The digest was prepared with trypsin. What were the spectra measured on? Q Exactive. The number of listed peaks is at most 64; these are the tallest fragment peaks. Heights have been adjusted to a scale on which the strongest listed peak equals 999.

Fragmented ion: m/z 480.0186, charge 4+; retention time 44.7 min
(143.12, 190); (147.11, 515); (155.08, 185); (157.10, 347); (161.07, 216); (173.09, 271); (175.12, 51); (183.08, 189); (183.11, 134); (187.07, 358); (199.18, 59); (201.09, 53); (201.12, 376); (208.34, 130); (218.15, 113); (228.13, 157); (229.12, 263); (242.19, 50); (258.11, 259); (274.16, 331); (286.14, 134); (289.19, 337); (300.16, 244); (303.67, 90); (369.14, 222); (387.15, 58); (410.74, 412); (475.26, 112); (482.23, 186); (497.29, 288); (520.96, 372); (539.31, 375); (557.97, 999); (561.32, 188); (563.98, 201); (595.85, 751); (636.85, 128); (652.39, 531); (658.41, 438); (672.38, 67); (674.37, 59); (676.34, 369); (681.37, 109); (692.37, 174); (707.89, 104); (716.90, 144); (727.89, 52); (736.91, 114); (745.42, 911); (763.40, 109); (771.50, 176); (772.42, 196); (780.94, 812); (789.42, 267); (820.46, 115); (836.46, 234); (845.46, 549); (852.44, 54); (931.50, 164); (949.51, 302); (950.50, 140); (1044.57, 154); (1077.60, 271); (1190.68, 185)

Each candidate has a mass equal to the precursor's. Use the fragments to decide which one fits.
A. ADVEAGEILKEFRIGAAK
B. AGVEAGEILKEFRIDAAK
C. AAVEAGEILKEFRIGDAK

B (AGVEAGEILKEFRIDAAK).

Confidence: 0.99
Annotated peaks:
| m/z | ion |
|---|---|
| 147.11 | y1+ |
| 218.15 | y2+ |
| 289.19 | y3+ |
| 820.46 | y7+ |
| 410.74 | y7++ |
| 274.16 | y7+++ |
| 949.51 | y8+ |
| 475.26 | y8++ |
| 1077.60 | y9+ |
| 539.31 | y9++ |
| 1190.68 | y10+ |
| 595.85 | y10++ |
| 652.39 | y11++ |
| 716.90 | y12++ |
| 745.42 | y13++ |
| 497.29 | y13+++ |
| 780.94 | y14++ |
| 520.96 | y14+++ |
| 845.46 | y15++ |
| 563.98 | y15+++ |
| 228.13 | b3+ |
| 201.12 | y2-NH3+ |
| 931.50 | y8-H2O+ |
| 736.91 | y13-NH3++ |
| 836.46 | y15-H2O++ |
| 692.37 | b13-NH3++ |
| 157.10 | int. GV |
| 173.09 | int. EA-CO |
| 183.08 | int. EA-H2O |
| 187.07 | int. GE |
| 201.09 | int. EA |
| 229.12 | int. VE |
| 242.19 | int. LK |
| 258.11 | int. EAG |
| 286.14 | int. GVE |
| 300.16 | int. VEA |
| 387.15 | int. EAGE |
| 561.32 | int. KEFR |